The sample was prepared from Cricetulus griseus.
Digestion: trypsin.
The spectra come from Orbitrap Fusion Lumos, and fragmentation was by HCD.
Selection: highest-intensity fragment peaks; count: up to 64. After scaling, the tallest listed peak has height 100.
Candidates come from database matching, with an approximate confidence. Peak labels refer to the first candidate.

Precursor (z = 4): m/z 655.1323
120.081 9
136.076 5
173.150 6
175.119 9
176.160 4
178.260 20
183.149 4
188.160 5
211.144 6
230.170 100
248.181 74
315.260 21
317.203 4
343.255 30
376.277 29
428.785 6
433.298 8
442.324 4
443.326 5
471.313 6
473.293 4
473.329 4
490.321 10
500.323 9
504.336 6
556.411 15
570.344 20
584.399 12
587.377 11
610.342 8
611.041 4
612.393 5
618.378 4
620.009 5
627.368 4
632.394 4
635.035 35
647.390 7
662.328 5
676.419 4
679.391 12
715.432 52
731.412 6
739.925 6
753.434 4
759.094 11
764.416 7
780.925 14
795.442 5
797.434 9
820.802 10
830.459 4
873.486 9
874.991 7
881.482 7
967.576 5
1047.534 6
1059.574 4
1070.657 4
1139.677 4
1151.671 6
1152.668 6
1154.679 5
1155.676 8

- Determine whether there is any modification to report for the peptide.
  Affirmative: a TMT 6/10/11-plex tag on the N-terminus, a TMT 6/10/11-plex tag on K11 and a TMT 6/10/11-plex tag on K16.

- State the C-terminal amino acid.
  The residue is lysine (K).

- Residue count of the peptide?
  Number of residues: 16.

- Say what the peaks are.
  120.081 immonium F, 136.076 immonium Y, 230.170 intact tag, 315.260 a1, 343.255 b1, 376.277 y1, 428.785 b5²⁺, 473.293 y2-NH3, 490.321 y2, 570.344 b8²⁺, 587.377 b3, 618.378 y3, 635.035 b12³⁺, 715.432 y4, 731.412 y8-NH3²⁺, 739.925 y8²⁺, 759.094 y15³⁺, 764.416 internal-DQYK[TMT6plex], 797.434 y9²⁺, 830.459 y5, 881.482 y11²⁺, 1139.677 b8

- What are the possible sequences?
  [TMT6plex]-IPFIRPADQYK[TMT6plex]DPQNK[TMT6plex]
Posterior probability: 99%

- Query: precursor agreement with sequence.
  The theoretical value, m/z 655.1322, yields a relative error of +0.2 ppm.